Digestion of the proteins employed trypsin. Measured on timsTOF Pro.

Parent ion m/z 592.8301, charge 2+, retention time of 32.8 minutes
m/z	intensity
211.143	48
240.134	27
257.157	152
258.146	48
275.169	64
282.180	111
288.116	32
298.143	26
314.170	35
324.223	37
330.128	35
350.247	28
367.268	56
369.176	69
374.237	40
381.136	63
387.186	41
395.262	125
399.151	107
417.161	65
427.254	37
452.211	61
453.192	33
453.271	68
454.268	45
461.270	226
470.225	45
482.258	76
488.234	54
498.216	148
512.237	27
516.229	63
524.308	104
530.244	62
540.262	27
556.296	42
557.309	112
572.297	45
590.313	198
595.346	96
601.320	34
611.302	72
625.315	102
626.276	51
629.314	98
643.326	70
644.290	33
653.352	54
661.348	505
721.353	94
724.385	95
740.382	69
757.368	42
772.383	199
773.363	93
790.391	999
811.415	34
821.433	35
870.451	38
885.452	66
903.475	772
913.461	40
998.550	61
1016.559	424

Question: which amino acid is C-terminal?
It is lysine (K).

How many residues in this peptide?
A total of 11 residues.

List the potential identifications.
APLIEAESVQK
Confidence in the match: 0.99

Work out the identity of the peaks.
PL internal 211.14
y(2)-H2O+ 257.16
y(2)-NH3+ 258.15
y(2)+ 275.17
b(3)+ 282.18
AES internal 288.12
IEA internal 314.17
EAE internal 330.13
a(4)+ 367.27
y(3)+ 374.24
y(7)-NH3++ 387.19
b(4)+ 395.26
EAES internal 417.16
LIEA internal 427.25
PLIE internal 453.27
y(4)+ 461.27
b(5)+ 524.31
y(10)++ 557.31
y(5)-H2O+ 572.30
y(5)+ 590.31
b(6)+ 595.35
PLIEAE internal 653.35
y(6)+ 661.35
b(7)+ 724.39
y(7)-H2O+ 772.38
y(7)-NH3+ 773.36
y(7)+ 790.39
b(8)+ 811.42
y(8)+ 903.48
y(9)-H2O+ 998.55
y(9)+ 1016.56

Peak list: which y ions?
y2, y3, y4, y5, y6, y7, y8, y9 and y10.

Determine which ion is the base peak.
The peak at m/z 790.391 belongs to y(7)+, i.e. the last 7 residues (EAESVQK), charge 1+.